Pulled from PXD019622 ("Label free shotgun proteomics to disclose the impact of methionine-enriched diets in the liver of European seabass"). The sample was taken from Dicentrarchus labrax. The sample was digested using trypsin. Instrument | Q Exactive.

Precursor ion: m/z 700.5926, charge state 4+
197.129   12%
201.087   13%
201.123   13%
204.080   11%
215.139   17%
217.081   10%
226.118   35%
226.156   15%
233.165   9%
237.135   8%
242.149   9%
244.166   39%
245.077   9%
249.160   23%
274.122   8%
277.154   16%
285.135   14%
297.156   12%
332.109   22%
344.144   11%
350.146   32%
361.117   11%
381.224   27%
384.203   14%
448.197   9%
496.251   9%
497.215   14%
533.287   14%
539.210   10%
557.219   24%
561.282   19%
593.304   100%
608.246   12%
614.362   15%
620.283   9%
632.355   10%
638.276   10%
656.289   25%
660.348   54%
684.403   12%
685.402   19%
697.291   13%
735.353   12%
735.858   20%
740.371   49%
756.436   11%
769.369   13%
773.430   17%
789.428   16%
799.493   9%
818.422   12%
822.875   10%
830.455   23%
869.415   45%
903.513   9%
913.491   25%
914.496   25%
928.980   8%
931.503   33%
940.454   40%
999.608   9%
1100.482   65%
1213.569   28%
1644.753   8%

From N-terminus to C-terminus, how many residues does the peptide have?
24 residues long.

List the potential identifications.
LYFHVLGTPQSEDVLC(+57.02)AEFPDHPK - 99%

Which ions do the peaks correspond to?
244.166 y2, 381.224 y3, 496.251 y4, 593.304 y5, 297.156 y5(2+), 740.371 y6, 869.415 y7, 940.454 y8, 1100.482 y9, 1213.569 y10, 277.154 b2, 561.282 b4, 660.348 b5, 773.430 b6, 830.455 b7, 931.503 b8, 226.156 y2-H2O, 913.491 b8-H2O, 735.353 b13-H2O(2+), 249.160 a2, 533.287 a4, 632.355 a5, 903.513 a8, 201.087 internal-AE, 217.081 internal-SE, 226.118 internal-PQ, 237.135 internal-HV, 245.077 internal-ED, 274.122 internal-LC(+57.02), 285.135 internal-FH, 332.109 internal-SED, 344.144 internal-EDV, 350.146 internal-PDH, 361.117 internal-C(+57.02)AE, 384.203 internal-FHV, 448.197 internal-YFH, 497.215 internal-FPDH, 557.219 internal-PQSED, 656.289 internal-PQSEDV, 735.858 b13-H2O(2+)+i, 914.496 b8-H2O+i

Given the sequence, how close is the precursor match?
Expected m/z 700.5916; deviation +1.4 ppm.